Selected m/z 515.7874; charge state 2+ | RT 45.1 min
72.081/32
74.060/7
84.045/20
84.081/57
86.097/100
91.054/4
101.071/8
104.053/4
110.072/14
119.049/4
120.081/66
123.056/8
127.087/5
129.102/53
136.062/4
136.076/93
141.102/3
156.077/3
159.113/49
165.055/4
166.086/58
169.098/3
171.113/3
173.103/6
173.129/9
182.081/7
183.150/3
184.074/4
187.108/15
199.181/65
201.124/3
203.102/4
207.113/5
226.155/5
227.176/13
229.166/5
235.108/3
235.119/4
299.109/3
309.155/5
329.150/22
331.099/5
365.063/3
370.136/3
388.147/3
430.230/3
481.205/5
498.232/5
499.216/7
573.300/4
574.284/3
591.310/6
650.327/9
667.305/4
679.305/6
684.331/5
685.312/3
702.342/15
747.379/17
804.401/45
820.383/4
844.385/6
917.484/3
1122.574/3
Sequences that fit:
* IIGPPRTNY | 98%
Chemical formula: C47H75N13O13
Cleavages seen: 5 of 8
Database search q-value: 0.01
Species: Homo sapiens
Residues whose order the peaks leave open: P5-N8
Peak identities:
  74.060 Imm-T
  86.097 Imm-L/I
  136.076 Imm-Y
  182.081 y1
  199.181 a2
  227.176 b2
  650.327 y5
  747.379 y6
  804.401 y7
  917.484 y8

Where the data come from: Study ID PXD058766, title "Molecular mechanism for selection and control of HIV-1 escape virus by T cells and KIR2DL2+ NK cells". Species listed for the study: Homo sapiens and Human immunodeficiency virus 1. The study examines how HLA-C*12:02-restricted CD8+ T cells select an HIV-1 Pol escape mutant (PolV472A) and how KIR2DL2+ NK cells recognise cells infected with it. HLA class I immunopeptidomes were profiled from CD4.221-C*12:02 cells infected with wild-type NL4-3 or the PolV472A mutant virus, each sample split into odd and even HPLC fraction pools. Experimental condition: strain: CD4.221-C*12:02; material: B lymphoblastoid cells; treatment: HIV-1 NL4-3 PolV472A infection; genotype: virus Pol V472A mutant; time: 3 days post infection; extract: HLA class I peptides (W6/32 immunoprecipitation); fraction: even fraction pool. These peptides were analyzed without prior protease digestion. Mass spectrometer used: Q Exactive HF.